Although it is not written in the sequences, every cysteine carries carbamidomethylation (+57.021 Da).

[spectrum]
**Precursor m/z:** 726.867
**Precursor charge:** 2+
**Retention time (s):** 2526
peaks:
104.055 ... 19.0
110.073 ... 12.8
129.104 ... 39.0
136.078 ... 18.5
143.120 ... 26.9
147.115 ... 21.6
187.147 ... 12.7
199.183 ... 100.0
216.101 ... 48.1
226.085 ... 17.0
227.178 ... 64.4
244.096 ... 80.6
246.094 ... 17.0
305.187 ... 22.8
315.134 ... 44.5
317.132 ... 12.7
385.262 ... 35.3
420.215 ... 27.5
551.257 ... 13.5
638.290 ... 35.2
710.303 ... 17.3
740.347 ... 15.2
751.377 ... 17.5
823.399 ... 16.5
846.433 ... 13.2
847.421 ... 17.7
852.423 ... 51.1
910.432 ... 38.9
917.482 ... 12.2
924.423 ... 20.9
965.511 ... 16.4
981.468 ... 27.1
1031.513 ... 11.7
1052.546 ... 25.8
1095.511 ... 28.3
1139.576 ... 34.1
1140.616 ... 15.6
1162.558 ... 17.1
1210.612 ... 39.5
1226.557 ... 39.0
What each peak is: 104.06 [imm M], 129.10 [y1-H2O+], 147.12 [y1+], 199.18 [a2+], 227.18 [b2+], 305.19 [y3+], 317.13 [internal-MNA], 823.40 [y7+], 846.43 [y8-CH4SO+], 910.43 [y8+], 981.47 [y9+], 1031.51 [y10-CH4SO+], 1095.51 [y10+], 1162.56 [y11-CH4SO+], 1226.56 [y11+]
Peptide matches:
1. LIMNASIEM[+15.9949]EGTK: 0.99
Chemical formula: C60H105N15O22S2
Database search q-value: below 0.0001
Observed mass: 1451.719 Da

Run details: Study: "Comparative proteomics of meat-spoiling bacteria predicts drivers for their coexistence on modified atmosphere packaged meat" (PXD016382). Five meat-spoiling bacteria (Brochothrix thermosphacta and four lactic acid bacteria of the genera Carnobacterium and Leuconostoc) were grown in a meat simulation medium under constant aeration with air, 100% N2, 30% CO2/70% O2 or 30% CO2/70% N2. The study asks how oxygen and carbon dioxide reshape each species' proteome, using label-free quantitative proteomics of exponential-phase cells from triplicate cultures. Experimental condition: material: bacterial cells; medium: meat simulation medium; time: exponential growth phase. Cleaved with trypsin. Acquisition: HCD on Q Exactive HF-X.